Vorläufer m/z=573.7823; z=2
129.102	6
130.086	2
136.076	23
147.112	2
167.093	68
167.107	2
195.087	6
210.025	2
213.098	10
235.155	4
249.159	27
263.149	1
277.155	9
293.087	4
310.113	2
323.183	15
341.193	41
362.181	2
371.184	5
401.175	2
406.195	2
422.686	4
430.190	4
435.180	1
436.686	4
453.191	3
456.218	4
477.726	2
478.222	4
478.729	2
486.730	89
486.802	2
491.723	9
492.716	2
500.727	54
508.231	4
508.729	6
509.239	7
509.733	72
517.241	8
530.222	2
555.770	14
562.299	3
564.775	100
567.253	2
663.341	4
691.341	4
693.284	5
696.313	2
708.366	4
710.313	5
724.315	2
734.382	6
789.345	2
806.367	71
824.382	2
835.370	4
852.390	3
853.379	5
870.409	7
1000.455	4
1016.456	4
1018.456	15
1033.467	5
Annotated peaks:
- 564.775: precursor-H2O++
- 806.367: b6+
- 500.727: b7++
- 341.193: y2+
- 249.159: a2+
- 136.076: immonium Y
- 323.183: y2-H2O+
- 277.155: b2+
- 491.723: b7-H2O++
- 517.241: y7++
- 870.409: y6+
- 129.102: y1-H2O+
- 508.729: y7-NH3++
- 371.184: y5++
- 1033.467: y7+
- 853.379: y6-NH3+
- 1000.455: b7+
- 456.218: y3+
- 1016.456: y7-NH3+
- 508.231: y7-H2O++
- 663.341: a5+
- 691.341: b5+
- 852.390: y6-H2O+
- 562.299: b4+
- 401.175: int. RED
- 567.253: y4-H2O+
- 310.113: int. DH(cam)
- 362.181: y5-H2O++
- 147.112: y1+
- 530.222: int. ERED
- 130.086: y1-NH3+
- 406.195: b3+
- 789.345: b6-NH3+
Call: LYEREDH(cam)K
Chance of being right: 0.90
Formula: C49H75N15O17
Theoretical neutral mass: 1145.5465 Da
Bond coverage: 7 of 7
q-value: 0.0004
Organism: Homo sapiens
Measured neutral mass: 1145.550 Da
Order taken from the database: none

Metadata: The specimen is from Homo sapiens. Conditions of this sample: material: lens fiber cells; extract: urea-insoluble fraction; lens region: outer nucleus. Digestion of the proteins employed trypsin. The peptide ions were fragmented by HCD; the mass spectrometer was Q Exactive.